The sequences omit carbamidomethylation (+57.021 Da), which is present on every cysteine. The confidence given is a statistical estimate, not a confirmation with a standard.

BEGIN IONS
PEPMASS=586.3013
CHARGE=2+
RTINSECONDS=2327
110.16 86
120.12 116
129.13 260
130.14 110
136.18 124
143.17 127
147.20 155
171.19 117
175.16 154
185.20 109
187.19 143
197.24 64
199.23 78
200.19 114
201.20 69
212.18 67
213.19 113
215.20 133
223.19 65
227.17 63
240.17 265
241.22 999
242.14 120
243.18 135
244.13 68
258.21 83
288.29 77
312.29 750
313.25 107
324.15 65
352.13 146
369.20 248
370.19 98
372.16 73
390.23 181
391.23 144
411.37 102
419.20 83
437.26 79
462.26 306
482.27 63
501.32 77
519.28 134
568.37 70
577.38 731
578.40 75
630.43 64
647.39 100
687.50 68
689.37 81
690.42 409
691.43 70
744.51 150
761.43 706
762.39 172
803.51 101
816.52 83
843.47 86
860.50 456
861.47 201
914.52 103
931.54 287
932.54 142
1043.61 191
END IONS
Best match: (fo)-VLAVNQENEK
Probability correct: 85%
Modified residues: formylation on the N-terminus
Chemical formula: C49H82N14O19
Monoisotopic mass: 1170.5881 Da
Mass error: -0.0 ppm
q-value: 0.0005
Order not shown by the fragments: V1-L2, N8-E9
Annotated peaks: 147.20: y1; 390.23: y3; 519.28: y4; 647.39: y5; 324.15: y5++; 761.43: y6; 860.50: y7; 931.54: y8; 241.22: b2; 312.29: b3; 411.37: b4; 129.13: y1-H2O; 258.21: y2-H2O; 501.32: y4-H2O; 630.43: y5-NH3; 843.47: y7-NH3; 914.52: y8-NH3; 223.19: b2-H2O; 213.19: a2; 577.38: parent-H2O++; 762.39: y6 13C; 861.47: y7 13C; 932.54: y8 13C

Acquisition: This sample is of Homo sapiens origin. The sample: material: skeletal muscle biopsy; clinical group: healthy (no neuromuscular disorder); extract: whole tissue protein lysate, tryptic digest. The enzyme used for digestion was trypsin. The instrument in this experiment was Orbitrap Fusion Lumos; ions were fragmented by HCD. The fragment scans are low resolution (about ±0.5 m/z).